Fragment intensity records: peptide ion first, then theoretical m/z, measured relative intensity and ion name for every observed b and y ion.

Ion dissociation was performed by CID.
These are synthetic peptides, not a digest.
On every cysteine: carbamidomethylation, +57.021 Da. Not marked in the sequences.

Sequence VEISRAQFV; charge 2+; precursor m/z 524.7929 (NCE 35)
949.510 = 5.0% <y8+>
931.500 = 16.0% <b8+>
820.468 = 100.0% <y7+>
784.431 = 94.0% <b7+>
707.383 = 42.0% <y6+>
656.373 = 15.0% <b6+>
620.352 = 8.0% <y5+>
585.336 = 15.0% <b5+>
475.259 = 13.0% <y8++>
466.253 = 95.0% <b8++>
464.250 = 10.0% <y4+>
429.234 = 7.0% <b4+>
410.737 = 25.0% <y7++>
393.213 = 14.0% <y3+>
354.195 = 3.0% <y6++>
342.202 = 9.0% <b3+>
328.690 = 2.0% <b6++>
265.155 = 49.0% <y2+>
229.118 = 41.0% <b2+>

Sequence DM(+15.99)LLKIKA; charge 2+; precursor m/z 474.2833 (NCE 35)
858.512 = 2.9% <b7+>
730.417 = 80.0% <b6+>
685.497 = 100.0% <y6+>
617.333 = 11.4% <b5+>
572.413 = 71.4% <y5+>
489.238 = 25.7% <b4+>
459.329 = 54.3% <y4+>
429.760 = 65.7% <b7++>
416.770 = 88.6% <y7++>
376.154 = 77.1% <b3+>
343.252 = 8.6% <y6++>
331.234 = 28.6% <y3+>
263.070 = 82.9% <b2+>
218.150 = 28.6% <y2+>

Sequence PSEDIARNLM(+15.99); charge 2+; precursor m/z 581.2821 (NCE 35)
1064.504 = 14.0% <y9+>
996.511 = 39.0% <b9+>
977.472 = 20.0% <y8+>
883.427 = 12.0% <b8+>
848.429 = 18.0% <y7+>
769.384 = 11.0% <b7+>
733.403 = 37.0% <y6+>
620.318 = 59.0% <y5+>
613.283 = 6.0% <b6+>
549.281 = 100.0% <y4+>
542.246 = 18.0% <b5+>
532.756 = 2.0% <y9++>
498.759 = 19.0% <b9++>
442.217 = 13.0% <b8++>
429.162 = 44.0% <b4+>
393.180 = 4.0% <y3+>
314.135 = 6.0% <b3+>
279.137 = 7.0% <y2+>
185.092 = 5.0% <b2+>
166.053 = 4.0% <y1+>

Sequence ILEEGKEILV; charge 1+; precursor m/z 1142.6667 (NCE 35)
1025.588 = 100.0% <b9+>
916.499 = 4.0% <y8+>
912.504 = 82.0% <b8+>
799.420 = 47.0% <b7+>
787.456 = 5.0% <y7+>
670.377 = 23.0% <b6+>
658.413 = 4.0% <y6+>
601.392 = 2.0% <y5+>
542.282 = 4.0% <b5+>
485.261 = 3.0% <b4+>